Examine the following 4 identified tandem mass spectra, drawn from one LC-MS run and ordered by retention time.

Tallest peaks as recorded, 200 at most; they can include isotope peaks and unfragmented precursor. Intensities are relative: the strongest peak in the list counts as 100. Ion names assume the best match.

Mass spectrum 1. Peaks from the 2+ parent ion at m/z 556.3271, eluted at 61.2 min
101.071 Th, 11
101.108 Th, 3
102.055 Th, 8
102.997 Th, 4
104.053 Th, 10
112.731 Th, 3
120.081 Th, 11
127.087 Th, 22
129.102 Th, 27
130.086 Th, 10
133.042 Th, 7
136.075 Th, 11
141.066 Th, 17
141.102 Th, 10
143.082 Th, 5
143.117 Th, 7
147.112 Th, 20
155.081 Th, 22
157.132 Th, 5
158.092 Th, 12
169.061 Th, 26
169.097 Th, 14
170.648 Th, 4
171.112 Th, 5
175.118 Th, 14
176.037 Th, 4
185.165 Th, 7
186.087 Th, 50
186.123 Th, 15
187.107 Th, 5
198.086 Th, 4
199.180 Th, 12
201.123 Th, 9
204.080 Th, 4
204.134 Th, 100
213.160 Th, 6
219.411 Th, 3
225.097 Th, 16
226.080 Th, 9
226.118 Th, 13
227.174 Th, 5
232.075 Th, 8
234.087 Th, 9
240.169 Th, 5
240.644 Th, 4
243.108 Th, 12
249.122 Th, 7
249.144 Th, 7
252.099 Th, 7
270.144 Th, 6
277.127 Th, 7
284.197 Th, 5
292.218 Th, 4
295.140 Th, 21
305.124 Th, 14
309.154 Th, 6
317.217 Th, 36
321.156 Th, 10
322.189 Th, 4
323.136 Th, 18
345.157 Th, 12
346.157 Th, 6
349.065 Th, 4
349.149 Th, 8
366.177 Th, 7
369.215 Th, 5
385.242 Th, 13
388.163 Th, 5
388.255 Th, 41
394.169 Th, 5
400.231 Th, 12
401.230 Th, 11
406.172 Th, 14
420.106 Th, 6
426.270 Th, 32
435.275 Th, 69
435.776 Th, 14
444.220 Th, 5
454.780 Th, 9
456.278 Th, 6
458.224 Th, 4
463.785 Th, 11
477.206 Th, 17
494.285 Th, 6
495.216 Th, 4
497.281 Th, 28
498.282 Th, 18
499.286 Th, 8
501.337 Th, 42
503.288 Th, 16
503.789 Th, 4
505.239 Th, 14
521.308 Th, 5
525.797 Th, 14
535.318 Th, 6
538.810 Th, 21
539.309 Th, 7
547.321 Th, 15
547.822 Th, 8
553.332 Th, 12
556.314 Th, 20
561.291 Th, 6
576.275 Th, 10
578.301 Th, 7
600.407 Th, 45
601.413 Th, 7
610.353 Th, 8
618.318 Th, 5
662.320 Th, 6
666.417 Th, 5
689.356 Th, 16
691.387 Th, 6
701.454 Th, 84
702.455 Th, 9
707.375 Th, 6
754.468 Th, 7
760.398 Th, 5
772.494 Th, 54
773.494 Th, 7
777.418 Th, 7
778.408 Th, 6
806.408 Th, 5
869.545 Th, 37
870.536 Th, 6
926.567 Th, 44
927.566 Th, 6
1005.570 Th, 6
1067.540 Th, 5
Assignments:
147.112 → y1 +K
204.134 → y2 +G
317.217 → y3 +I
388.255 → y4 +A
501.337 → y5 +L
600.407 → y6 +V
701.454 → y7 +T
772.494 → y8 +A
869.545 → y9 +P
435.275 → y9++
926.567 → y10 +G
463.785 → y10++
186.087 → b2 +AN
243.108 → b3 +G
129.102 → y1-H2O
130.086 → y1-NH3
186.123 → y2-H2O
187.107 → y2-NH3
426.270 → y9-H2O++
454.780 → y10-H2O++
169.061 → b2-NH3
225.097 → b3-H2O
226.080 → b3-NH3
323.136 → b4-NH3
394.169 → b5-NH3
495.216 → b6-NH3
707.375 → b8-NH3
777.418 → b9-H2O
778.408 → b9-NH3
158.092 → a2
547.321 → precursor-H2O++
127.087 → GP-CO internal
141.102 → PA-CO internal
143.117 → IG-CO internal
155.081 → GP internal
169.097 → PA internal
171.112 → IG internal
185.165 → VL-CO internal
201.123 → TV internal
213.160 → VL internal
226.118 → GPA internal
270.144 → PAT internal
284.197 → VLA internal
369.215 → PATV internal
385.242 → ATVL internal
553.332 → PATVLA internal
101.108 → imm(K)
435.776 → y9++ iso1
547.822 → precursor-H2O++ iso1
601.413 → y6 iso1
702.455 → y7 iso1
773.494 → y8 iso1
927.566 → y10 iso1
Possible sequences:
1) ANGPATVLAIGK [0.99]
Elemental formula: C49H86N14O15 | Calculated mass: 1110.6397 Da | Precursor mass error: -0.1 ppm | Backbone bonds with an ion: 10 of 11 | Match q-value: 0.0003 | Organism: Marchantia polymorpha | Precursor neutral mass: 1110.640 Da | Order taken from the database: A1-N2

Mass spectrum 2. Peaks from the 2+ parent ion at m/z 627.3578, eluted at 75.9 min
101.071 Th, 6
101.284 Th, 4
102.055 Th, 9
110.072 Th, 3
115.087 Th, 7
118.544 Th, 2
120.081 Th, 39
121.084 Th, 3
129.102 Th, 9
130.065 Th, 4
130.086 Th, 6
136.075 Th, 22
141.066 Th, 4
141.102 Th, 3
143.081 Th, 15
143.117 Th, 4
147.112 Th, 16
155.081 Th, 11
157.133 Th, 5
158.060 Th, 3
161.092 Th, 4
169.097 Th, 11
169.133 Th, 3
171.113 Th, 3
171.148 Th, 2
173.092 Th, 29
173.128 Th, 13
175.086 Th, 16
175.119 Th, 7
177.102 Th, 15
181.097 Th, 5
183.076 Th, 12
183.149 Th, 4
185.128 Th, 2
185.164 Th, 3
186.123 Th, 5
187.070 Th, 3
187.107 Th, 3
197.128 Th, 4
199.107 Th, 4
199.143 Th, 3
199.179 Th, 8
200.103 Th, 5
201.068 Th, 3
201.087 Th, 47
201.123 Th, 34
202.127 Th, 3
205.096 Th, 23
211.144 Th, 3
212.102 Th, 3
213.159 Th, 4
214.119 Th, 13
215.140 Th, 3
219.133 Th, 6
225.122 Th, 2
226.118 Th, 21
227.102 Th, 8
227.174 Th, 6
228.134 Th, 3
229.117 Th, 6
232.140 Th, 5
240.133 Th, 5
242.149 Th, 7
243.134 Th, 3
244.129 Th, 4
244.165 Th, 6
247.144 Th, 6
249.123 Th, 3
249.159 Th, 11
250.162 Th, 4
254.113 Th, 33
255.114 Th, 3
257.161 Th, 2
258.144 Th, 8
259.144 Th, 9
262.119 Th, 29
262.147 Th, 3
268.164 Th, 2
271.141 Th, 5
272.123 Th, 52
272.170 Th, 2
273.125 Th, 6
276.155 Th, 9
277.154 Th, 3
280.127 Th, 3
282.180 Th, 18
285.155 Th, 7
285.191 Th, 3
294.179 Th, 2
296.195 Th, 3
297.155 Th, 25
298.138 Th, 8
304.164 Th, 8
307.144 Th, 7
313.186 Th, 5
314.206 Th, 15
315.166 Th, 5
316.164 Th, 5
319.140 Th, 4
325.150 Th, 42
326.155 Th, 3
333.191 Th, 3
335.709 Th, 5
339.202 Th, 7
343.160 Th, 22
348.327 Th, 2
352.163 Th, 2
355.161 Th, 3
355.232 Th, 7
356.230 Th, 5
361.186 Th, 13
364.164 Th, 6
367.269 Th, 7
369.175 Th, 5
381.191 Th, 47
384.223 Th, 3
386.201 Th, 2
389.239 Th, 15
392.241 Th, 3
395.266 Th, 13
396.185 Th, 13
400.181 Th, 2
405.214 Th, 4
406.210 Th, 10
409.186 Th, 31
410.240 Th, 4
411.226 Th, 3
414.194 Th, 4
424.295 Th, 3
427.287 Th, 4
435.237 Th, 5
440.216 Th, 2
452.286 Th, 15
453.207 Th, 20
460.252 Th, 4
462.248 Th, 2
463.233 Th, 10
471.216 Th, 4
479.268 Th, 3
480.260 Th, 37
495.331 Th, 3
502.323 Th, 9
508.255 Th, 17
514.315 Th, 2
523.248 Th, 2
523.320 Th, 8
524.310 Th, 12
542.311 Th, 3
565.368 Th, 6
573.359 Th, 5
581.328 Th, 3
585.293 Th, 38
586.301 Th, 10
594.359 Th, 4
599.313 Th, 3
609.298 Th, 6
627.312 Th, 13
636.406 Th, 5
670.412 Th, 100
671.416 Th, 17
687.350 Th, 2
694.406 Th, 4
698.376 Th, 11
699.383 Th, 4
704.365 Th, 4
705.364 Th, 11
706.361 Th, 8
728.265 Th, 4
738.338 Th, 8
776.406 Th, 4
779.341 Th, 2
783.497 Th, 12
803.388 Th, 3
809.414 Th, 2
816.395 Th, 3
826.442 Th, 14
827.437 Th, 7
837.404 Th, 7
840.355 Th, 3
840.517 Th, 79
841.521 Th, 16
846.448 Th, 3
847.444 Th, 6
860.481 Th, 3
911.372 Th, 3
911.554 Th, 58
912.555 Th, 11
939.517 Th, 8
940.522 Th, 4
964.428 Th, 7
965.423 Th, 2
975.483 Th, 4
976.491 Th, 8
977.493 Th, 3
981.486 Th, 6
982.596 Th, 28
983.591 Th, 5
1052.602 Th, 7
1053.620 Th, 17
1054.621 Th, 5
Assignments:
147.112 → y1 +K
276.155 → y2 +E
389.239 → y3 +I
502.323 → y4 +L
573.359 → y5 +A
670.412 → y6 +P
335.709 → y6++
783.497 → y7 +L
840.517 → y8 +G
911.554 → y9 +A
982.596 → y10 +A
1053.620 → y11 +A
201.087 → b2 +EA
272.123 → b3 +A
343.160 → b4 +A
414.194 → b5 +A
471.216 → b6 +G
129.102 → y1-H2O
130.086 → y1-NH3
258.144 → y2-H2O
183.076 → b2-H2O
254.113 → b3-H2O
325.150 → b4-H2O
396.185 → b5-H2O
453.207 → b6-H2O
102.055 → a1
173.092 → a2
244.129 → a3
315.166 → a4
386.201 → a5
115.087 → AA-CO internal
141.102 → PA-CO internal
143.081 → AA internal
143.117 → GL-CO internal
157.133 → AL-CO internal
169.097 → PA internal
171.113 → GL internal
183.149 → LP-CO internal
185.128 → AL internal
199.179 → LI-CO internal
200.103 → AAG internal
211.144 → LP internal
214.119 → AAA internal
215.140 → IE-CO internal
225.122 → IE-H2O internal
227.174 → LI internal
242.149 → AGL internal
243.134 → IE internal
268.164 → GLP internal
271.141 → AAAG internal
282.180 → LPA internal
285.155 → AAAA internal
313.186 → AAGL internal
339.202 → AGLP internal
395.266 → LPAL internal
524.310 → PALIE internal
255.114 → b3-H2O iso1
273.125 → b3 iso1
326.155 → b4-H2O iso1
671.416 → y6 iso1
841.521 → y8 iso1
912.555 → y9 iso1
1054.621 → y11 iso1
Possible sequences:
1) EAAAAGLPALIEK [0.99]
Elemental formula: C56H96N14O18 | Calculated mass: 1252.7027 Da | Precursor mass error: -1.3 ppm | Backbone bonds with an ion: 11 of 12 | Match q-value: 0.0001 | Precursor neutral mass: 1252.701 Da | Order taken from the database: E1-A2

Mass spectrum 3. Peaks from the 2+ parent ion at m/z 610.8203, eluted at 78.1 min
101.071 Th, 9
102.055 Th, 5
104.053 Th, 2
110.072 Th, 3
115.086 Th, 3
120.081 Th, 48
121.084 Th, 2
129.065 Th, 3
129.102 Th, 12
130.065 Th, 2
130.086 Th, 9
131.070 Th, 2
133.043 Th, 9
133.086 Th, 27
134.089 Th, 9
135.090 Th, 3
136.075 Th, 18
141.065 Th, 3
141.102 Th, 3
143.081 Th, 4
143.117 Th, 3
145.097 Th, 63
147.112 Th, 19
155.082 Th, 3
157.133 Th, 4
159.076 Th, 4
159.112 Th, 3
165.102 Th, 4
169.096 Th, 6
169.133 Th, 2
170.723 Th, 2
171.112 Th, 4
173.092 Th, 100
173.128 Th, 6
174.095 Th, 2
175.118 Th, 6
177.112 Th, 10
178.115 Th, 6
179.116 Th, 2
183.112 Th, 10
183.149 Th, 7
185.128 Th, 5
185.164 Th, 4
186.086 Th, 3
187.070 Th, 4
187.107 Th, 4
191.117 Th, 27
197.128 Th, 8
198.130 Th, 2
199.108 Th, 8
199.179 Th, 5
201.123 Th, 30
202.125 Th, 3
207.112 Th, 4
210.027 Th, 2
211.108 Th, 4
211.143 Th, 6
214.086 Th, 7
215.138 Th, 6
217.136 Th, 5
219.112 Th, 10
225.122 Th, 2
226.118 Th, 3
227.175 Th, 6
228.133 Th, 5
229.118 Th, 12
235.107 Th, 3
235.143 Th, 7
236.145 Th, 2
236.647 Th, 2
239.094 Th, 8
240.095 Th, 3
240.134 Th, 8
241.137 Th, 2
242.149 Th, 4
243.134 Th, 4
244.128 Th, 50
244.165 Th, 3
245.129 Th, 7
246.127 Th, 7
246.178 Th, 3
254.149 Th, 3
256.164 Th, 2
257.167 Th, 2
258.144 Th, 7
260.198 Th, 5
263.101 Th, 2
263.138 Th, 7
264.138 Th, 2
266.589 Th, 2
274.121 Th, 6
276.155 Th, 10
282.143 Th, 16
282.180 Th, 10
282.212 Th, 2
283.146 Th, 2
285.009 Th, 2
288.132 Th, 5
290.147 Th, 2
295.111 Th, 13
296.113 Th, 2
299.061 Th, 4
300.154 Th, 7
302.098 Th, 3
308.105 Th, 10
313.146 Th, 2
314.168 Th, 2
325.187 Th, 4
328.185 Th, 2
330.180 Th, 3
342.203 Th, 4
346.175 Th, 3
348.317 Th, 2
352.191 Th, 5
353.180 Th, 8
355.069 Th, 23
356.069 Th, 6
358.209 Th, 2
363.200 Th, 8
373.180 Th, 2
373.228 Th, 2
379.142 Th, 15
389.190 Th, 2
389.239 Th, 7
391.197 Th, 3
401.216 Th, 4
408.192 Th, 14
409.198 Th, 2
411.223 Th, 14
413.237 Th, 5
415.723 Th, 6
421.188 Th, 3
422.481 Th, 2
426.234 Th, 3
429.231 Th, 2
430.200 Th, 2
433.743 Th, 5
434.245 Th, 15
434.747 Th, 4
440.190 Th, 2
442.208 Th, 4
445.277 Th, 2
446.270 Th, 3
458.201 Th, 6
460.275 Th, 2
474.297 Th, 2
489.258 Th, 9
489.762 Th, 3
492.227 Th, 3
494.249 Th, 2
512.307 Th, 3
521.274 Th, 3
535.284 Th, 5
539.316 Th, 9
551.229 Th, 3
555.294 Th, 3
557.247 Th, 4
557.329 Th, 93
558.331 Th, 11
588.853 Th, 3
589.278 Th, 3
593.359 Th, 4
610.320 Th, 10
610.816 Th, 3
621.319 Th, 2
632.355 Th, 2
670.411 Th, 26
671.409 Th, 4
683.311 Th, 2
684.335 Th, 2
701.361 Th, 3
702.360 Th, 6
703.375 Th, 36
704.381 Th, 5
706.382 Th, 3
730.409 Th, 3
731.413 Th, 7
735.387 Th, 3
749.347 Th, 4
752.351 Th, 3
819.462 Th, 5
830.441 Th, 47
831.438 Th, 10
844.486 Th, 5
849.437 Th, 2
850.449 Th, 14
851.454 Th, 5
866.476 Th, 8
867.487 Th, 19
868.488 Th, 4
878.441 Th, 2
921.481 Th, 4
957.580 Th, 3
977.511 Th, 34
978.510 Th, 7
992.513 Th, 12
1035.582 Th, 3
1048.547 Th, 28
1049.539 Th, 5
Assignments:
147.112 → y1 +K
276.155 → y2 +E
389.239 → y3 +I
460.275 → y4 +A
557.329 → y5 +P
670.411 → y6 +I
830.441 → y7 +C[Carbamidomethyl]
415.723 → y7++
977.511 → y8 +F
489.258 → y8++
1048.547 → y9 +A
173.092 → b2 +TA
244.128 → b3 +A
391.197 → b4 +F
551.229 → b5 +C[Carbamidomethyl]
129.102 → y1-H2O
130.086 → y1-NH3
258.144 → y2-H2O
539.316 → y5-H2O
155.082 → b2-H2O
226.118 → b3-H2O
145.097 → a2
363.200 → a4
610.816 → precursor++
115.086 → AA-CO internal
141.102 → PA-CO internal
143.081 → AA internal
157.133 → AI-CO internal
169.096 → PA internal
183.149 → IP-CO internal
185.128 → AI internal
191.117 → AF-CO internal
211.143 → IP internal
215.138 → IE-CO internal
219.112 → AF internal
225.122 → IE-H2O internal
243.134 → IE internal
246.127 → C[Carbamidomethyl]I-CO internal
274.121 → C[Carbamidomethyl]I internal
282.180 → IPA internal
290.147 → AAF internal
308.105 → FC[Carbamidomethyl] internal
314.168 → AIE internal
379.142 → AFC[Carbamidomethyl] internal
411.223 → PAIE internal
421.188 → FC[Carbamidomethyl]I internal
442.208 → C[Carbamidomethyl]IPA internal
492.227 → AFC[Carbamidomethyl]I internal
102.055 → imm(E)
120.081 → imm(F)
133.043 → imm(C(cam))
121.084 → imm(F) iso1
174.095 → b2 iso1
245.129 → b3 iso1
489.762 → y8++ iso1
558.331 → y5 iso1
671.409 → y6 iso1
831.438 → y7 iso1
978.510 → y8 iso1
Possible sequences:
1) TAAFC[Carbamidomethyl]IPAIEK [0.99]
Elemental formula: C55H89N13O16S | Calculated mass: 1219.6271 Da | Precursor mass error: -0.9 ppm | Backbone bonds with an ion: 9 of 10 | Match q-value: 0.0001 | Organism: Marchantia polymorpha | Precursor neutral mass: 1219.626 Da | Order taken from the database: T1-A2

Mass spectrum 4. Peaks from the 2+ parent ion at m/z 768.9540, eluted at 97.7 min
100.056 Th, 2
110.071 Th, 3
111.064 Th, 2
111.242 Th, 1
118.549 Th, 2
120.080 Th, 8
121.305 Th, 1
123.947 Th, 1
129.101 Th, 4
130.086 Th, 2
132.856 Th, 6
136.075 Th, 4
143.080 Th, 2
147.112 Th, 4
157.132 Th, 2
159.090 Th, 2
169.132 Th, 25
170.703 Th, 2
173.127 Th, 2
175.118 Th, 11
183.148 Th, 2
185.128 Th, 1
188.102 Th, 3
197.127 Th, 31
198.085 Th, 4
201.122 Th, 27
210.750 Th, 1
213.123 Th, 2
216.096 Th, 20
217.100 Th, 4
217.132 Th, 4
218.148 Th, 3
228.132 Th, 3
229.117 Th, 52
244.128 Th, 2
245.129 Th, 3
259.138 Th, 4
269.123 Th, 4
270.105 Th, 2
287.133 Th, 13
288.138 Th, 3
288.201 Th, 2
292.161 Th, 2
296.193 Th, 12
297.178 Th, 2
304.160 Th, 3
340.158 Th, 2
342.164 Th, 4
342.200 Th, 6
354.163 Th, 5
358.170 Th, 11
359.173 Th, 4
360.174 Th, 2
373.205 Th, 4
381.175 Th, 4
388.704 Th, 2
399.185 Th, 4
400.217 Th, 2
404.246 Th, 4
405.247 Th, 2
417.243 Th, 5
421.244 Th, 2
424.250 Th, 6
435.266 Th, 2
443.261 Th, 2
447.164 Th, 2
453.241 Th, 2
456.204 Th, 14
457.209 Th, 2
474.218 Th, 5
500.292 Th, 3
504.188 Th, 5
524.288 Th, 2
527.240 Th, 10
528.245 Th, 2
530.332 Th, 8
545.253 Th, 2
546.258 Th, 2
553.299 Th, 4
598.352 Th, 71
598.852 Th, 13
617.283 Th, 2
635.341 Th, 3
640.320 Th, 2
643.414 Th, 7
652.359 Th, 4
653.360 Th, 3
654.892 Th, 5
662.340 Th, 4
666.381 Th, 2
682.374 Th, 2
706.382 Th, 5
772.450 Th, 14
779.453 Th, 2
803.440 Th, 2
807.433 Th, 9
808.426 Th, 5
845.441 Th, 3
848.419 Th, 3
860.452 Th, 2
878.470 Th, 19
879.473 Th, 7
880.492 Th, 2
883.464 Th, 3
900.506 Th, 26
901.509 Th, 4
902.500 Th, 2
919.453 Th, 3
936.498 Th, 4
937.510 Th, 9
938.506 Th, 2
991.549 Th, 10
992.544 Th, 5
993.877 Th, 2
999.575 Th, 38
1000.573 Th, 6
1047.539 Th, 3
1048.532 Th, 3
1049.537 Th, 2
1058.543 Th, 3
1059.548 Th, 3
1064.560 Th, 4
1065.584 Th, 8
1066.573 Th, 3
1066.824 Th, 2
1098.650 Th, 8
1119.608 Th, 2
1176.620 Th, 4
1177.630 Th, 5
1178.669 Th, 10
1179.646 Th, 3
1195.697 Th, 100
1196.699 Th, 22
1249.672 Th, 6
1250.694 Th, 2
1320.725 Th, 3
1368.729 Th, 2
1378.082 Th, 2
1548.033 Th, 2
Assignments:
175.118 → y1 +R
304.160 → y2 +E
417.243 → y3 +I
530.332 → y4 +L
643.414 → y5 +I
772.450 → y6 +E
900.506 → y7 +Q
999.575 → y8 +V
500.292 → y8++
1098.650 → y9 +V
1195.697 → y10 +P
598.352 → y10++
654.892 → y11++ +I
229.117 → b2 +DL
342.200 → b3 +I
287.133 → y2-NH3
400.217 → y3-NH3
1178.669 → y10-NH3
421.244 → b4-H2O
201.122 → a2
169.132 → PV-CO internal
197.127 → PV internal
228.132 → VQ internal
296.193 → PVV internal
424.250 → PVVQ internal
666.381 → PVVQEI internal
288.138 → y2-NH3 iso1
598.852 → y10++ iso1
901.509 → y7 iso1
1000.573 → y8 iso1
1196.699 → y10 iso1
Possible sequences:
1) DLIPVVQEILIER [0.99]
Elemental formula: C70H121N17O21 | Calculated mass: 1535.8923 Da | Precursor mass error: +0.7 ppm | Backbone bonds with an ion: 11 of 12 | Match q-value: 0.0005 | Organism: Marchantia polymorpha | Precursor neutral mass: 1535.893 Da | Order taken from the database: D1-L2
Probable second peptide in the scan: NTAALQGNITFSVAK, 2+, precursor 767.91. Ions: y1 147.112, b2 216.096, y2 218.148, b4 358.170, y4 404.246, y6 652.359, b9 883.464, y10 1064.560

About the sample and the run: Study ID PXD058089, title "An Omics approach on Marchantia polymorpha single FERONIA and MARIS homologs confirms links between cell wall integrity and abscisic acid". The sample is from Marchantia polymorpha. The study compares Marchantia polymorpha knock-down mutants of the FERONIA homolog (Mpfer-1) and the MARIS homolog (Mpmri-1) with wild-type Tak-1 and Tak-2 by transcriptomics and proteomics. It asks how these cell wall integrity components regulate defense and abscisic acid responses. The sample: run type: fraction series; material: thallus with rhizoids; pooled conditions: Tak-1, Tak-2, Mpfer-1, Mpmri-1; extract: strong cation exchange fractionation; fraction: SCX fraction 5. The proteins underwent trypsin digestion. Data were collected with HCD fragmentation on Q Exactive Plus.